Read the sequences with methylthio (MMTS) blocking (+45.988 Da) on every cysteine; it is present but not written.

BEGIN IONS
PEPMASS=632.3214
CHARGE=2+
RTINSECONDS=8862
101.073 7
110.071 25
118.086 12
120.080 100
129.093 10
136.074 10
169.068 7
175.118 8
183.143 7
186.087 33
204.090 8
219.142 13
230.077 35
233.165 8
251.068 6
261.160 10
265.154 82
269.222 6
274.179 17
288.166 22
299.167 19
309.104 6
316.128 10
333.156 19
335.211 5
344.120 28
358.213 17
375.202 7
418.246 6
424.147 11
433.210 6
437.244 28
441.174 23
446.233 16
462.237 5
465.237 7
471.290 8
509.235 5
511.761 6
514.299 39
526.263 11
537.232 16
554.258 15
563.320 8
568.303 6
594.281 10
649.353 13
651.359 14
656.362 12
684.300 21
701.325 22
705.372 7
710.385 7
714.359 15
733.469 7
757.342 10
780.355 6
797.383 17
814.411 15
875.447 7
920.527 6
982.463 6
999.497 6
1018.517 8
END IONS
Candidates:
- DNNPLFIGQFV (prob. 99%)
PTMs: none
Chemical formula: C59H86N14O17
Calculated mass: 1262.6295 Da
Matched intensity: 58%
Backbone bonds with an ion: 8 of 10
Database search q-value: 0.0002
From protein: SERPIN domain-containing protein (HPBE_LOCUS6112, A0A183FH93)
Taxon: Heligmosomoides polygyrus
Peptide ends: one end was not made by the enzyme
What each peak is:
118.086: y1
265.154: y2
563.320: y5
710.385: y6
920.527: y8
230.077: b2
344.120: b3
441.174: b4
554.258: b5
701.325: b6
814.411: b7
999.497: b9
375.202: y3-H2O
433.210: y4-NH3
424.147: b4-NH3
537.232: b5-NH3
684.300: b6-NH3
797.383: b7-NH3
982.463: b9-NH3
316.128: a3
526.263: a5
186.087: internal GQ
233.165: internal LF-CO
261.160: internal LF
333.156: internal GQF
358.213: internal PLF
101.073: Q immonium
120.080: F immonium

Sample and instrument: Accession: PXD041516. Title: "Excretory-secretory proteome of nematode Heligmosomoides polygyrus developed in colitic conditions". The biological material was derived from Heligmosomoides polygyrus bakeri. Recorded for this sample: material: excretory-secretory products; time: L4 stage (6 days post infection). Protease for the digest: trypsin. These spectra were measured on LTQ Orbitrap Elite.